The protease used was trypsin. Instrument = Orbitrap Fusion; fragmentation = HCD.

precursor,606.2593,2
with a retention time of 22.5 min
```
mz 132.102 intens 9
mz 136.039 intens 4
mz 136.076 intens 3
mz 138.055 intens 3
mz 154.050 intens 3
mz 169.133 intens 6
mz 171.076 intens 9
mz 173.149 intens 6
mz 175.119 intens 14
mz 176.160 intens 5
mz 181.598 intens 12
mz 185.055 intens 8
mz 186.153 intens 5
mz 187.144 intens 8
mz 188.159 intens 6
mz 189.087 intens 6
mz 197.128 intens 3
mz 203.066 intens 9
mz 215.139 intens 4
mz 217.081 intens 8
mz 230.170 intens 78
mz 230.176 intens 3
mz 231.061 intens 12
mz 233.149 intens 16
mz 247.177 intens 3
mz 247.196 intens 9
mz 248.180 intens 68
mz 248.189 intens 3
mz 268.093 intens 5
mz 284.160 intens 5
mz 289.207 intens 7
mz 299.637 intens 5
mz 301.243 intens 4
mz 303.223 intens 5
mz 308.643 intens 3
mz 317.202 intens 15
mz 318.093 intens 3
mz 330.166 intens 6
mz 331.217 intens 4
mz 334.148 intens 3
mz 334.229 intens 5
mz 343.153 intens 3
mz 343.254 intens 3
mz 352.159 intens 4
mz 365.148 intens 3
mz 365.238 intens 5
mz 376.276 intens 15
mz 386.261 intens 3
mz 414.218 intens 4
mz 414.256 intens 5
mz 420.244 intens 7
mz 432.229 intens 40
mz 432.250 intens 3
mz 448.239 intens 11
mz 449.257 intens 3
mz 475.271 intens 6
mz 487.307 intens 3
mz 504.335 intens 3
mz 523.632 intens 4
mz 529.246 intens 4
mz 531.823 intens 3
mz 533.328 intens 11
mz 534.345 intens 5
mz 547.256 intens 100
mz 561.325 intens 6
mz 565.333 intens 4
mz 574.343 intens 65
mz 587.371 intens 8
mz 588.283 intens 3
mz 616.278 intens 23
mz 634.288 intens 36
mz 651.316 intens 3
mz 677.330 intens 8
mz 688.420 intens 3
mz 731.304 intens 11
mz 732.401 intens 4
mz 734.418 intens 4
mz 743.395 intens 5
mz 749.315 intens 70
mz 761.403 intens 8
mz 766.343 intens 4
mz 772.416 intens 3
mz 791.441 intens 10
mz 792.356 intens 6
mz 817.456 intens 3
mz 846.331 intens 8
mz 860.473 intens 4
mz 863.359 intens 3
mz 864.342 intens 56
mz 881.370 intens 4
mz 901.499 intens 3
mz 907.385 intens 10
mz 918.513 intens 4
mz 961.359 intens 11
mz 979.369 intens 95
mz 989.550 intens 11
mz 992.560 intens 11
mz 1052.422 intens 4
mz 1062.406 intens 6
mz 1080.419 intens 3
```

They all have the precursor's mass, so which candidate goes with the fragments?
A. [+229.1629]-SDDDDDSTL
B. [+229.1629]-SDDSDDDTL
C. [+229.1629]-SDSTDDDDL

B: [+229.1629]-SDDSDDDTL.

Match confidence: 99%
Peak assignments: y1 = 132.10; internal DS-H2O = 185.06; internal DT-CO = 189.09; internal DS = 203.07; y2-H2O = 215.14; internal DT = 217.08; cleaved tag = 230.17; internal DD = 231.06; y2 = 233.15; a1 = 289.21; b1 = 317.20; internal DDS = 318.09; y3-H2O = 330.17; b2-H2O = 414.22; b2 = 432.23; b3-H2O = 529.25; b3 = 547.26; b4-H2O = 616.28; b4 = 634.29; b5-H2O = 731.30; b5 = 749.32; b6-H2O = 846.33; b6 = 864.34; b7-H2O = 961.36; b7 = 979.37; a8 = 1052.42; b8-H2O = 1062.41; b8 = 1080.42